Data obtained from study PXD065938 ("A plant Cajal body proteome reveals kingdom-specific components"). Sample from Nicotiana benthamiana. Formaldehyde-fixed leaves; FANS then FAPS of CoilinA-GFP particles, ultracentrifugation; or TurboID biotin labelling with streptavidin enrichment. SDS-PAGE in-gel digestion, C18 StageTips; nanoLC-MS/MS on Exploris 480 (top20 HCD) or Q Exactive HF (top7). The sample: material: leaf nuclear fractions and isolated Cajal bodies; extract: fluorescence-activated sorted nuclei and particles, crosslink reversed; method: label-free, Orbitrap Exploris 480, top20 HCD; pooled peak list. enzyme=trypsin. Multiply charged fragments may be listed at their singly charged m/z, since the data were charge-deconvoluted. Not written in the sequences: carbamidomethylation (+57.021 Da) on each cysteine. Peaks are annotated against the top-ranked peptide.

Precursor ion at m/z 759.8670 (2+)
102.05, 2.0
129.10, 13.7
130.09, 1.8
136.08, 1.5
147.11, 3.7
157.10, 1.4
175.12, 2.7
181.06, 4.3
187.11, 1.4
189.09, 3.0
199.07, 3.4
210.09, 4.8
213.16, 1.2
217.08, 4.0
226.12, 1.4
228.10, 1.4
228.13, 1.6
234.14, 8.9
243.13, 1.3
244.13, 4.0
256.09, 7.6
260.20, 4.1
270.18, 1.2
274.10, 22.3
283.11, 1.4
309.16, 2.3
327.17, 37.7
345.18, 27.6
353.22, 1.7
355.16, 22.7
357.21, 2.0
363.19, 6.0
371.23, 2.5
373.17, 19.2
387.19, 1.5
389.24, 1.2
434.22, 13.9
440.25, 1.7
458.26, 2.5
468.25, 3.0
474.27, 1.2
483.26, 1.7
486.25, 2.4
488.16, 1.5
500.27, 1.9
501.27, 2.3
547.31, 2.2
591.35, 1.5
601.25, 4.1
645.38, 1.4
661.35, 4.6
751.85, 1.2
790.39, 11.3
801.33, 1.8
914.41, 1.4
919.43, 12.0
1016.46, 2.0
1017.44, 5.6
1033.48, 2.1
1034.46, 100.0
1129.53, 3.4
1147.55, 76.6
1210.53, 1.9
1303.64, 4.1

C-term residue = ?
Lysine, K.

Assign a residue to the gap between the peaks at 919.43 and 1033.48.
The interval measures 114.05 and matches asparagine (N), residue mass 114.04.

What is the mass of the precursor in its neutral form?
The m/z less the proton mass (1.00728), all multiplied by 2, is 1517.719 Da.

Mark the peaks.
* 345.18 = y3-H2O
* 355.16 = b4-H2O
* 274.10 = b3
* 373.17 = b4
* 434.22 = y4
* 129.10 = y1-H2O
* 919.43 = y8
* 790.39 = y7
* 234.14 = y2
* 256.09 = b3-H2O
* 363.19 = y3
* 661.35 = y6
* 217.08 = b2
* 244.13 = int(SGV)
* 147.11 = y1
* 1129.53 = y10-NH3
* 199.07 = b2-H2O
* 468.25 = b5-H2O
* 189.09 = a2
* 458.26 = a5
* 486.25 = b5
* 547.31 = y5
* 1033.48 = y9
* 357.21 = int(SGVI)
* 102.05 = a1
* 1016.46 = y9-NH3
* 130.09 = y1-NH3
* 387.19 = y7-NH3++
* 226.12 = int(SGV-H2O)
* 270.18 = int(GVI)

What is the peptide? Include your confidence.
ESGVINEENIAESK
Confidence: 0.99
Competing matches: none found

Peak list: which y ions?
y1, y2, y3, y4, y5, y6, y7, y8 and y9.

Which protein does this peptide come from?
ATP synthase subunit beta, chloroplastic (atpB, Q3C1J5, Nicotiana sylvestris), residues 218 to 231; it is shared, with other genes numbering 1.

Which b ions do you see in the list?
b2, b3, b4 and b5.

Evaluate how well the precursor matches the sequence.
The theoretical value, m/z 759.8677, yields a relative error of -1.0 ppm.